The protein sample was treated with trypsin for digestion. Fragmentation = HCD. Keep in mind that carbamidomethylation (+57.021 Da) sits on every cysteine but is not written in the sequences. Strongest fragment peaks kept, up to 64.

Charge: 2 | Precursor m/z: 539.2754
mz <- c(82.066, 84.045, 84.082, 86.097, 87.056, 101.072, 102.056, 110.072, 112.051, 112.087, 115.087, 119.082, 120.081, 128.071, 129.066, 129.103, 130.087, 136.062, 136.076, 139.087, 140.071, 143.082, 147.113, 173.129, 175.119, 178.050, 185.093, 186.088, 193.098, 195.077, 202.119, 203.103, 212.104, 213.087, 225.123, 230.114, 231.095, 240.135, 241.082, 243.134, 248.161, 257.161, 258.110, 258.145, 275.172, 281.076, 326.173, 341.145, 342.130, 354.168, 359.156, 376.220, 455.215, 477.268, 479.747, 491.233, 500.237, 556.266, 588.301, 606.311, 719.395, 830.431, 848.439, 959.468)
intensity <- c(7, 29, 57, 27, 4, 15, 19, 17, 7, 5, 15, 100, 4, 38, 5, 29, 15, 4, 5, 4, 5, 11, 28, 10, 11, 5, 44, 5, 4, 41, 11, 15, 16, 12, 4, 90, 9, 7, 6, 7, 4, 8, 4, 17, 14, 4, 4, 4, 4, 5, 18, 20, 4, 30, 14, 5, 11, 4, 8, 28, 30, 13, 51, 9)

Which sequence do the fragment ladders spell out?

For the precursor at m/z 539.2754 in charge state 2+, the neutral mass is 1076.536 Da.

From a start of water plus a proton (19.018), the y ions read from the C-terminal end:
y1 147.113: +128.095 = K
y2 275.172: +128.059 = Q
y3 376.220: +101.048 = T
y4 477.268: +101.048 = T
y5 606.311: +129.043 = E
y6 719.395: +113.084 = L/I
y7 848.439: +129.044 = E
Interval from the last y ion to the full peptide (MH+): 229.10 = a gap (could be Q + T, in either order)

From the N-terminus, the b series, with one proton (1.007) as its origin:
b2 230.114: +229.107 = a gap (could be Q + T, in either order)
b3 359.156: +129.042 = E

That gives {229.107}ELETTQK; these steps do not settle the rest. I and L are not distinguished.

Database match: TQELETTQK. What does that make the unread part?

TQ weighs 229.106, for the gap of 229.107.
Total: 1076.535 Da calculated, 1076.536 Da from the precursor.

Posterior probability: 99%
Ion assignments:
b2	230.114
imm. K-NH3	84.082
y7	848.439
int(TT-H2O)	185.093
y6	719.395
y4	477.268
y1-H2O	129.103
imm. E-H2O	84.045
y1	147.113
y5	606.311
imm. L/I	86.097
y3	376.220
imm. E	102.056
b3	359.156
y2-NH3	258.145
b2-H2O	212.104
imm. Q	101.072
int(TT)	203.103
y1-NH3	130.087
y2	275.172
y8-H2O^2	479.747
y7-H2O	830.431
b2-NH3	213.087
a2	202.119
int(QELE)	500.237
y8-NH3	959.468
y5-H2O	588.301
y2-H2O	257.161
int(EL)	243.134
b3-NH3	342.130
int(QE)	258.110
b3-H2O	341.145
int(EL-H2O)	225.123
b4-NH3	455.215